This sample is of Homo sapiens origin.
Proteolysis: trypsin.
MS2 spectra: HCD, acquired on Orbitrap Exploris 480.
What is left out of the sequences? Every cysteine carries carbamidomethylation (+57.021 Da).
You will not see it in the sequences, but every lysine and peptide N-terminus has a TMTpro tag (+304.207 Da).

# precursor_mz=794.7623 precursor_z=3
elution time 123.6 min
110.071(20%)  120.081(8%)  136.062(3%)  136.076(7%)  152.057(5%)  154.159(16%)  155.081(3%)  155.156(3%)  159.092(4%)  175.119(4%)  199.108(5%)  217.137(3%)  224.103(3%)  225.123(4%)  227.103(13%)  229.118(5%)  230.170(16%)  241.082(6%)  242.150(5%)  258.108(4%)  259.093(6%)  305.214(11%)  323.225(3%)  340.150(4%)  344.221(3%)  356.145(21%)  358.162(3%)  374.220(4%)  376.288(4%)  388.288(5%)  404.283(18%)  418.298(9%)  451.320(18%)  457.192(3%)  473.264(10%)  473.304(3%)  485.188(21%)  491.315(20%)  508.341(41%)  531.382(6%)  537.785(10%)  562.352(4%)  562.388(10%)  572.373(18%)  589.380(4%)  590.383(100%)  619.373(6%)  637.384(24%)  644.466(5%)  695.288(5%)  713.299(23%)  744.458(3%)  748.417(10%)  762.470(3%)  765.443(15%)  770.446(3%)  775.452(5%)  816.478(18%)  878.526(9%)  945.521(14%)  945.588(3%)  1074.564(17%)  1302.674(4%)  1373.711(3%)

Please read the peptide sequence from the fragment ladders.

Taking the precursor at m/z 794.7623 with its charge of 3+, we get a neutral mass of 2381.265 Da.

y ladder, read from the C-terminal end, beginning with water plus a proton (19.018):
y1 451.320: +432.302 = K(+304.21)
y2 508.341: +57.021 = G
y3 637.384: +129.043 = E
y4 765.443: +128.059 = Q
y5 878.526: +113.083 = L/I
Step from the final y ion to the whole peptide (MH+): 1503.75 = a gap, left open

b ladder from the N-terminus, baseline proton = 1.007:
b1 404.283: +403.276 = V with the terminal +304.21
b2 491.315: +87.032 = S
b3 590.383: +99.068 = V
b5 816.478: +226.095 = a gap that could be E + P
b6 945.521: +129.043 = E
b7 1074.564: +129.043 = E
b9 1302.674: +228.110 = a gap that could be D + L/I, or E + V, or M + P
b10 1373.711: +71.037 = A

Between the cleavages of b 1373.711 and y 878.526, by the precursor mass: 131.04 = M

Putting the steps together: VSV<226.095>EE<228.110>AMLQEGK. This is not a full sequence. L is written for L/I.

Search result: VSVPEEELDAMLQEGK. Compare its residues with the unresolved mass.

- PE: calculated 226.095, observed 226.095
- LD: calculated 228.111, observed 228.110
Peptide mass: 2381.265 Da (calculated).

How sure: 0.99
Ion assignments:
199.108  int PE-CO
227.103  int PE
229.118  int LD
241.082  int EE-H2O
242.150  int LQ
258.108  int QE
259.093  int EE
305.214  tag ion
340.150  int ELD-H2O
356.145  int PEE
358.162  int ELD
374.220  y4-H2O^2+
376.288  a1
404.283  b1
451.320  y1
473.304  b2-H2O
485.188  int PEEE
491.315  b2
508.341  y2
562.388  a3
572.373  b3-H2O
590.383  b3
619.373  y3-H2O
637.384  y3
713.299  int PEEELD
748.417  y4-NH3
765.443  y4
816.478  b5
878.526  y5
945.521  b6
1074.564  b7
1302.674  b9
1373.711  b10